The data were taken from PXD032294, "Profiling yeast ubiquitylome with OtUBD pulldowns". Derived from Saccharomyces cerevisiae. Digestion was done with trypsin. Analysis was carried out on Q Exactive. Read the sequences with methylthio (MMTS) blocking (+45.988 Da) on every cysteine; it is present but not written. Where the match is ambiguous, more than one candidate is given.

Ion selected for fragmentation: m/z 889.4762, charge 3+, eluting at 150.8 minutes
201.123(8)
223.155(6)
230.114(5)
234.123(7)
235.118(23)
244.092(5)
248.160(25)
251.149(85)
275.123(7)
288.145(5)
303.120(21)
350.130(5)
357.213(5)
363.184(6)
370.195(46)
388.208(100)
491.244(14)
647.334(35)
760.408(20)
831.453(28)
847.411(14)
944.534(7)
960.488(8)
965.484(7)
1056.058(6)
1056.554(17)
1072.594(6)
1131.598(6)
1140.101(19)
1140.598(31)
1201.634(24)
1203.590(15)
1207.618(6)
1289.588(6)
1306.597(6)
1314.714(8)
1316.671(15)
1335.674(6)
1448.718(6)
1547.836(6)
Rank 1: IHHPAPTSIFNHLEQLALGVQDTK
Assignment confidence: secure
PTMs: none
Elemental formula: C120H188N34O35
Precursor error: +3.4 ppm
Explained intensity: 75%
Protein's organism: Saccharomyces cerevisiae
Neutral mass: 2665.407 Da
Fragment ions:
201.123(8) <int. SI>
223.155(6) <a2+>
230.114(5) <unassigned>
234.123(7) <unassigned>
235.118(23) <int. HP>
244.092(5) <int. QD>
248.160(25) <y2+>
251.149(85) <b2+>
275.123(7) <int. HH>
288.145(5) <unassigned>
303.120(21) <unassigned>
350.130(5) <unassigned>
357.213(5) <unassigned>
363.184(6) <y3+>
370.195(46) <b3-H2O+>
388.208(100) <b3+>
491.244(14) <y4+>
647.334(35) <y6+>
760.408(20) <y21+++>
831.453(28) <y8+>
847.411(14) <unassigned>
944.534(7) <y9+>
960.488(8) <unassigned>
965.484(7) <unassigned>
1056.058(6) <y19++>
1056.554(17) <unassigned>
1072.594(6) <y10+>
1131.598(6) <unassigned>
1140.101(19) <y21++>
1140.598(31) <y21++ M+1>
1201.634(24) <y11+>
1203.590(15) <unassigned>
1207.618(6) <unassigned>
1289.588(6) <unassigned>
1306.597(6) <unassigned>
1314.714(8) <y12+>
1316.671(15) <unassigned>
1335.674(6) <unassigned>
1448.718(6) <unassigned>
1547.836(6) <unassigned>